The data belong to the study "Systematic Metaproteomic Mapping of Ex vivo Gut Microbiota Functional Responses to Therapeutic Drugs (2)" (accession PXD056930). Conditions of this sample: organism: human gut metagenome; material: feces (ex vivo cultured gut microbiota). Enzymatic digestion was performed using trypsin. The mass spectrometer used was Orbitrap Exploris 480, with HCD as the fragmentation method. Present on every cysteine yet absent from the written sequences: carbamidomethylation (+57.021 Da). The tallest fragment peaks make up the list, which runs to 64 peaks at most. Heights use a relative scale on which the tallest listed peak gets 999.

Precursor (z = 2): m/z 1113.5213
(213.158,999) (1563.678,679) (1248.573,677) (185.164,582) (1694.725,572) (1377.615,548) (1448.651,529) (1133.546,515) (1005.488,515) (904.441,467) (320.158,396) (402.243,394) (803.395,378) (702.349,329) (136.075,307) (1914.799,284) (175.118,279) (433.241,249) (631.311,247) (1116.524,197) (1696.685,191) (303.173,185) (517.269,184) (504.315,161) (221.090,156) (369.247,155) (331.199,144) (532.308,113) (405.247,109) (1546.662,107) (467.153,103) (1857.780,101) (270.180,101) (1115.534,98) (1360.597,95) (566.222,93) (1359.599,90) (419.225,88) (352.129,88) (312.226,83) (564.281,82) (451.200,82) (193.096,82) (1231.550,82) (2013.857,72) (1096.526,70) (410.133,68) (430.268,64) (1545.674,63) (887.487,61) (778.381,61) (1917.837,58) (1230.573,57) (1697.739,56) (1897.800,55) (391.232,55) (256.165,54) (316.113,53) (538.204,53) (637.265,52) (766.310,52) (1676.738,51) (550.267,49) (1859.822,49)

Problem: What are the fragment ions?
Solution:
175.118	y1+ +R
303.173	y2+ +Q
402.243	y3+ +V
517.269	y4+ +D
631.311	y5+ +N
702.349	y6+ +A
803.395	y7+ +T
904.441	y8+ +T
1005.488	y9+ +T
1133.546	y10+ +Q
1248.573	y11+ +D
1377.615	y12+ +E
1448.651	y13+ +A
1563.678	y14+ +D
1694.725	y15+ +M
1857.780	y16+ +Y
1914.799	y17+ +G
2013.857	y18+ +V
213.158	b2+ +VL
312.226	b3+ +V
369.247	b4+ +G
532.308	b5+ +Y
778.381	b7+ +MD
1115.534	y10-H2O+
1116.524	y10-NH3+
1230.573	y11-H2O+
1231.550	y11-NH3+
1359.599	y12-H2O+
1360.597	y12-NH3+
1545.674	y14-H2O+
1546.662	y14-NH3+
185.164	a2+
504.315	a5+
193.096	internal GY-CO
221.090	internal GY
270.180	internal LVG
316.113	internal DAE
320.158	internal VGY
352.129	internal GYM
410.133	internal YMD
433.241	internal LVGY
451.200	internal VGYM
467.153	internal GYMD
136.075	Y immonium

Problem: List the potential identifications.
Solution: VLVGYMDAEDQTTTANDVQR (prob. 0.99)

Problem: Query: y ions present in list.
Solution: y1, y2, y3, y4, y5, y6, y7, y8, y9, y10, y11, y12, y13, y14, y15, y16, y17 and y18.

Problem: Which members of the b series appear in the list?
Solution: b2, b3, b4, b5 and b7.